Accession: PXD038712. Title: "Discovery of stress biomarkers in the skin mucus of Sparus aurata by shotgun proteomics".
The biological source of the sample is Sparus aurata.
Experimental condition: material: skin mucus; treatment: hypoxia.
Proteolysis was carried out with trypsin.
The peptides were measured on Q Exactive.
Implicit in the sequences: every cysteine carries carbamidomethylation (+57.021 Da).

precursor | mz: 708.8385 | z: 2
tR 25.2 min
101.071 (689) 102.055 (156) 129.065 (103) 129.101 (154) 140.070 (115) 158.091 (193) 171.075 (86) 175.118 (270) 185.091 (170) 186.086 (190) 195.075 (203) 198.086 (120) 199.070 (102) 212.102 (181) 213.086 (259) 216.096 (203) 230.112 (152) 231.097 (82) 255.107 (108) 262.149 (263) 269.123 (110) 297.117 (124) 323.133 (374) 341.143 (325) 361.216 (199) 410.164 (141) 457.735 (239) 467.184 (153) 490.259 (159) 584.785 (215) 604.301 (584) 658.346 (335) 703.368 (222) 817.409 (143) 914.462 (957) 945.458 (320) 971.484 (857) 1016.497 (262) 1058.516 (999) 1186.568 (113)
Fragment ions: 101.071 immonium Q; 102.055 a1; 158.091 y1-NH3; 175.118 y1; 198.086 internal QS-H2O; 212.102 internal PN; 213.086 b2-H2O; 216.096 internal QS; 230.112 internal TQ; 231.097 b2; 262.149 y2; 269.123 internal GPN; 341.143 b3-H2O; 361.216 y3; 457.735 y8^2+; 490.259 y4; 584.785 y11-H2O^2+; 604.301 y5; 703.368 y6; 817.409 y7; 914.462 y8; 971.484 y9; 1058.516 y10; 1186.568 y11
Interpretation: ETQSGPNVNEVSR (0.99)
Mods: none | Bonds covered: 11 of 12 | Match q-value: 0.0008 | Measured neutral mass: 1415.662 Da | Order not shown by the fragments: E1-T2